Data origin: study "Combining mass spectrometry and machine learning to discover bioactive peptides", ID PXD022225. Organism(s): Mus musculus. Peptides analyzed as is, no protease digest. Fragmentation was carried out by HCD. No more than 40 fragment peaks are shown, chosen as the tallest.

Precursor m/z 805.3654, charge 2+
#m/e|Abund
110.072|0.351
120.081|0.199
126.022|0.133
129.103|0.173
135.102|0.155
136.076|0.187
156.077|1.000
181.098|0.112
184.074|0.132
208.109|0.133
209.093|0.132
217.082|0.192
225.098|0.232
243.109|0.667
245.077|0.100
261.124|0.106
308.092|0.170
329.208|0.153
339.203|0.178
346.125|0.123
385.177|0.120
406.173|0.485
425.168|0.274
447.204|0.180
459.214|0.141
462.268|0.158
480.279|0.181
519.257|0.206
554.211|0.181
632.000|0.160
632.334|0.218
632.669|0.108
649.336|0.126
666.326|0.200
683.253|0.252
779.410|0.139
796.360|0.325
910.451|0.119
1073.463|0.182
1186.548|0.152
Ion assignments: y1 (156.08); y2 (243.11); y3 (406.17); y4 (519.26); y5 (666.33); y6 (779.41); y7 (910.45); y2-H2O (225.10); b2-H2O (208.11); b2-NH3 (209.09); b4-NH3 (425.17); b5-NH3 (554.21); b6-NH3 (683.25); b9-H2O (1073.46); b10-H2O (1186.55); p-H2O^2 (796.36); internal TD (217.08); internal DE (245.08); internal TDE (346.13); imm H (110.07); imm F (120.08); imm Y (136.08)
Peptide call: QPTDEEMLFIYSH 99%
Molecular formula: C72H104N16O24S; Calculated monoisotopic mass: 1608.7130 Da; Mass error: +2.0 ppm; Intensity explained: 68%; Backbone bonds with an ion: 7 of 12; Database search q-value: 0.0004; From protein: Acyl-CoA-binding protein (Dbi, P31786); Protein positions: 19-31; Neutral mass: 1608.716 Da; Order taken from the database: Q1-E6